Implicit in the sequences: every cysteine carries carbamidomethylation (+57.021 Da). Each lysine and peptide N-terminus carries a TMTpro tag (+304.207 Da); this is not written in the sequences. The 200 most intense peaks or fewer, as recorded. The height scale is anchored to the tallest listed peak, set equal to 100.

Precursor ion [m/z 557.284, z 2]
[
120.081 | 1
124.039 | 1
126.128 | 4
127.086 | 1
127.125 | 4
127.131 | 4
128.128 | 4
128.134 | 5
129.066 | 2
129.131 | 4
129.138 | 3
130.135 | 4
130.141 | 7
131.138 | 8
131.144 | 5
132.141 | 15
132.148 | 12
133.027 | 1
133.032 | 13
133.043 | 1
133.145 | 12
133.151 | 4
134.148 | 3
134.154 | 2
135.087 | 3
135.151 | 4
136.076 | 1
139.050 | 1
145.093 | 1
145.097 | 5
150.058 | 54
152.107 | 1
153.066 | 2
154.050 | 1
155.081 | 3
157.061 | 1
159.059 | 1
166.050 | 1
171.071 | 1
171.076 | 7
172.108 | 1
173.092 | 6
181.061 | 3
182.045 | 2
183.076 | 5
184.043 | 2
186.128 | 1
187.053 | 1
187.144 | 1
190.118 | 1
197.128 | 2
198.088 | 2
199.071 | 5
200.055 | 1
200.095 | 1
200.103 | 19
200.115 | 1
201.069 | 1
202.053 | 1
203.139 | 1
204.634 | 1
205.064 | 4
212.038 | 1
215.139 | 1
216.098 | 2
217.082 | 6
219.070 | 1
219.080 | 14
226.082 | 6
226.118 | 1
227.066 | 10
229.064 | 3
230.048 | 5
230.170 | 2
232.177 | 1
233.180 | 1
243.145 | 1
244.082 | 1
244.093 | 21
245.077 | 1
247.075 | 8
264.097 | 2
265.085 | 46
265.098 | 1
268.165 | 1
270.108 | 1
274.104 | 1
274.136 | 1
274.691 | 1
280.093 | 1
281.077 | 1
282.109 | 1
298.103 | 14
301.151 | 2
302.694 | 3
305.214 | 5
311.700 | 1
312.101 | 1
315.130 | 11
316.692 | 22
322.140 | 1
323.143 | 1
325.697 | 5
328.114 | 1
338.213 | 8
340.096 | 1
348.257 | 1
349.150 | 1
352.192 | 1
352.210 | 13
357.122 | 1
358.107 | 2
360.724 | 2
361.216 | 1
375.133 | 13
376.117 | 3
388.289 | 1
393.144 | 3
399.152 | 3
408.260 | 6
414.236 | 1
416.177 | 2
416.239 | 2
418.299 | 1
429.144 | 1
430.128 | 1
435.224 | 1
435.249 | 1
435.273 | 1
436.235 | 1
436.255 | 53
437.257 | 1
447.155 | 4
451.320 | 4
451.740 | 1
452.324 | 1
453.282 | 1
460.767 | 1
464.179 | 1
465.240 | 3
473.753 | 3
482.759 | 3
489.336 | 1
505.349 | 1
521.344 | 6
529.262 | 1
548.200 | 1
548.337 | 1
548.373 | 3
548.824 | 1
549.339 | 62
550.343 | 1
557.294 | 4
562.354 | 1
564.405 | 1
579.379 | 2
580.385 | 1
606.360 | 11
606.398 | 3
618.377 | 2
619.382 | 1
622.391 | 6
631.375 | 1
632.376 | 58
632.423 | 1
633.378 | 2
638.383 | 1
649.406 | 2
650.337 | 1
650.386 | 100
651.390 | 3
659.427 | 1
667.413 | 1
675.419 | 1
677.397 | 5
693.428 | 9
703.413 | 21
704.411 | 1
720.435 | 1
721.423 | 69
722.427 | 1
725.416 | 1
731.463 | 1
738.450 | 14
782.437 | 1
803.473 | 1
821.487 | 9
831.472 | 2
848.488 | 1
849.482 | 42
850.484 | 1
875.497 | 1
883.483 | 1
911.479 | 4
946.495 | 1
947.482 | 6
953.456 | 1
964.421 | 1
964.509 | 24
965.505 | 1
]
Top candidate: MLTAQDM
P(correct): 99%
Calculated mass: 1112.5531 Da
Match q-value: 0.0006
From protein: Spectrin beta chain, non-erythrocytic 1 (Sptbn1, Q62261)
Position in protein: 1295-1301
Organism: Mus musculus
Precursor neutral mass: 1112.553 Da
Order not shown by the fragments: none
Ion assignments: 650.386: b3, 721.423: b4, 549.339: b2, 632.376: b3-H2O, 150.058: y1, 436.255: b1, 265.085: y2, 849.482: b5, 964.509: b6, 703.413: b4-H2O, 244.093: int. QD, 200.103: int. AQ, 132.141: reporter, 375.133: y3-H2O, 133.145: reporter, 132.148: reporter, 315.130: int. AQD, 821.487: a5, 693.428: a4, 247.075: y2-H2O, 131.138: reporter, 130.141: reporter, 947.482: b6-NH3, 173.092: int. TA, 408.260: a1, 521.344: a2, 622.391: a3, 131.144: reporter, 145.097: int. TA-CO, 305.214: tag ion, 128.134: reporter, 128.128: reporter, 126.128: reporter, 127.131: reporter, 130.135: reporter, 129.131: reporter, 127.125: reporter, 447.155: y4-NH3, 135.151: reporter, 133.151: reporter, 376.117: y3-NH3, 129.138: reporter, 651.390: b3 isotope, 134.148: reporter, 393.144: y3, 155.081: int. TA-H2O, 301.151: int. TAQ, 416.177: int. TAQD, 216.098: int. QD-CO, 197.128: int. LT-H2O, 134.154: reporter, 633.378: b3-H2O isotope, 831.472: b5-H2O, 722.427: b4 isotope, 550.343: b2 isotope, 437.257: b1 isotope, 965.505: b6 isotope, 172.108: int. AQ-CO, 850.484: b5 isotope, 464.179: y4, 946.495: b6-H2O, 215.139: int. LT, 548.200: y5-NH3, 704.411: b4-H2O isotope, 414.236: int. LTAQ, 187.144: int. LT-CO

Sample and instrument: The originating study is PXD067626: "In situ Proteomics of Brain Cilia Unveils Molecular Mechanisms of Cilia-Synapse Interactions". The sample comes from Mus musculus. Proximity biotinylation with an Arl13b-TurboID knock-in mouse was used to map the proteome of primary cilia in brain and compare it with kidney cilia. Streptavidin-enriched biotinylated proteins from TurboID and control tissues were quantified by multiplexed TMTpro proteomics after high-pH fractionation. Experimental condition: extract: streptavidin-enriched biotinylated proteins; fraction: fraction 4. enzyme=trypsin. Dissociation method: HCD.